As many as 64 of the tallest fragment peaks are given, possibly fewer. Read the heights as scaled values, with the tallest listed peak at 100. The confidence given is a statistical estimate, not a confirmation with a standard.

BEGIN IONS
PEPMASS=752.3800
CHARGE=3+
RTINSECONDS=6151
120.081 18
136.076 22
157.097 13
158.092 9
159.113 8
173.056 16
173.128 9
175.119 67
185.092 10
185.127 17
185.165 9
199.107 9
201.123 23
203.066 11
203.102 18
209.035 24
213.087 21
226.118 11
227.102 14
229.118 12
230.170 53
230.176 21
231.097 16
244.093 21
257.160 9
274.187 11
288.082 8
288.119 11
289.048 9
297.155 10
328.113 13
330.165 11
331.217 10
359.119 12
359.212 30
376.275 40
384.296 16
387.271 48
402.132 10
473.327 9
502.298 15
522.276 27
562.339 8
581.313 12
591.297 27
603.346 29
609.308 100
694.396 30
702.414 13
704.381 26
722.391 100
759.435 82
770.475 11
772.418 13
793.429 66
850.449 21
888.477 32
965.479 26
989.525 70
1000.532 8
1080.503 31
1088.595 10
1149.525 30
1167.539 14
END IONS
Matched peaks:
175.119 y1+ +R
274.187 y2+ +V
387.271 y3+ +L
502.298 y4+ +D
603.346 y5+ +T
702.414 y6+ +V
759.435 y7+ +G
888.477 y8+ +E
989.525 y9+ +T
1088.595 y10+ +V
359.212 b1+ +[+229.1629]-E
522.276 b2+ +Y
609.308 b3+ +S
722.391 b4+ +I
793.429 b5+ +A
850.449 b6+ +G
965.479 b7+ +D
1080.503 b8+ +D
1167.539 b9+ +S
158.092 y1-NH3+
257.160 y2-NH3+
591.297 b3-H2O+
704.381 b4-H2O+
1149.525 b9-H2O+
331.217 a1+
581.313 a3+
694.396 a4+
157.097 internal-GV
173.056 internal-GD
173.128 internal-SI-CO
185.127 internal-IA
201.123 internal-SI
203.066 internal-DS
203.102 internal-TE-CO
213.087 internal-TE-H2O
229.118 internal-DL
231.097 internal-TE
244.093 internal-AGD
288.082 internal-GDD
288.119 internal-TEG
330.165 internal-VTE
359.119 internal-AGDD
136.076 immonium Y
230.170 tag ion
Interpretation: [+229.1629]-EYSIAGDDSVTEGVTDLVR [0.99]
Mods: a TMT 6/10/11-plex tag on the N-terminus; Chemical formula: C93[13C]4H156N23[15N]O37; Precursor mass error: +0.6 ppm; Protein match: Small G protein signaling modulator 3 (SGSM3, Q96HU1); Residues: 543-561; Species: Homo sapiens

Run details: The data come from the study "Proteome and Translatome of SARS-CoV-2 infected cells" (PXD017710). The analysed material came from Homo sapiens. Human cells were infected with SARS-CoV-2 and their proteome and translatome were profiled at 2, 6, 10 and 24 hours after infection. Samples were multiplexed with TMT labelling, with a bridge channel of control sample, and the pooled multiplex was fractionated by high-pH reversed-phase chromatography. Experimental condition: run type: fraction series; material: cells; fraction: 1. Proteins were digested with trypsin. Spectra from Q Exactive HF, fragmentation method HCD.